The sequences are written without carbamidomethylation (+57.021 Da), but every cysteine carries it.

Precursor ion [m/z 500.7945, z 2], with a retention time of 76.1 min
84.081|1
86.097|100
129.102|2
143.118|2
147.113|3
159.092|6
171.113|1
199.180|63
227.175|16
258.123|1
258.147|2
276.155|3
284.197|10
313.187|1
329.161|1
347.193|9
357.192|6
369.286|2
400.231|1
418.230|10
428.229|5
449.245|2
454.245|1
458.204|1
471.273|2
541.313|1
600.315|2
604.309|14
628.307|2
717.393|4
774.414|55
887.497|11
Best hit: LLGLWAAEK - 0.99
Molecular formula: C48H77N11O12
Precursor mass error: -0.9 ppm
Intensity explained: 96%
Backbone bonds with an ion: 8 of 8
Fragment matches:
84.081|1 "Imm-K-NH3"
86.097|100 "Imm-L/I"
129.102|2 "y1-H2O"
143.118|2 "LG-CO internal"
147.113|3 "y1"
159.092|6 "Imm-W"
171.113|1 "LG internal"
199.180|63 "a2"
227.175|16 "b2"
258.123|1 "WA internal"
258.147|2 "y2-H2O"
276.155|3 "y2"
284.197|10 "b3"
313.187|1 "?"
329.161|1 "WAA internal"
347.193|9 "y3"
357.192|6 "GLW internal"
369.286|2 "?"
400.231|1 "?"
418.230|10 "y4"
428.229|5 "GLWA internal"
449.245|2 "?"
454.245|1 "?"
458.204|1 "WAAE internal"
471.273|2 "?"
541.313|1 "?"
600.315|2 "?"
604.309|14 "y5"
628.307|2 "?"
717.393|4 "y6"
774.414|55 "y7"
887.497|11 "y8"

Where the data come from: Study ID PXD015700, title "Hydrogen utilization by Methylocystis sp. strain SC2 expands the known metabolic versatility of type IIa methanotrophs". The sample originates from Methylocystis hydrogenophila. The sample: strain: SC2; material: cells. The proteins had been digested by trypsin. Mass spectrometer: Q Exactive.